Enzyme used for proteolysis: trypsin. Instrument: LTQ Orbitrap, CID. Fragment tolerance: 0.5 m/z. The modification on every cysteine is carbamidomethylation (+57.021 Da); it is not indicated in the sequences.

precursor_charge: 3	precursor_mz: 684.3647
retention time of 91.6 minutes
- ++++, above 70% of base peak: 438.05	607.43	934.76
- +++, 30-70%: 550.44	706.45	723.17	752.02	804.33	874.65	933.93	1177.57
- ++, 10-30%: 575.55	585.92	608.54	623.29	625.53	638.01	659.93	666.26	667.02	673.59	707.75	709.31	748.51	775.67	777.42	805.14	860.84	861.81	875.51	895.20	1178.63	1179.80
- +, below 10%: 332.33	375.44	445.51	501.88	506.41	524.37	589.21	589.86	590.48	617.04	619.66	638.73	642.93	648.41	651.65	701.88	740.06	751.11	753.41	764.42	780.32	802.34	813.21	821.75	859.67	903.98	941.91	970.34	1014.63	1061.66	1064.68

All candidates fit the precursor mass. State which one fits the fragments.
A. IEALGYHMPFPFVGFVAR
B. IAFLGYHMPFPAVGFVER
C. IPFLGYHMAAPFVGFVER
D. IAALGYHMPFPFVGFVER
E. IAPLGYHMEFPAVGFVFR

It is B, IAFLGYHMPFPAVGFVER. In terms of matched b and y ions, the counts are 6 for A, 21 for B, 7 for C, 10 for D and 4 for E.

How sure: 90%
Labelled peaks: 332.33 (b3); 438.05 (y8(2+)); 445.51 (b4); 550.44 (y4); 589.21 (b10(2+) or y5-H2O); 590.48 (y5-NH3); 607.43 (y5); 608.54 (y5 isotope); 623.29 (y16(3+)); 625.53 (y11(2+)); 638.01 (b11(2+)); 673.59 (b12(2+)); 706.45 (y6); 723.17 (b13(2+)); 775.67 (y13(2+)); 777.42 (y7); 802.34 (b7); 804.33 (y14(2+)); 860.84 (y15(2+)); 874.65 (y8 or b16(2+)); 933.93 (y16(2+)); 1177.57 (b10); 1178.63 (b10 isotope)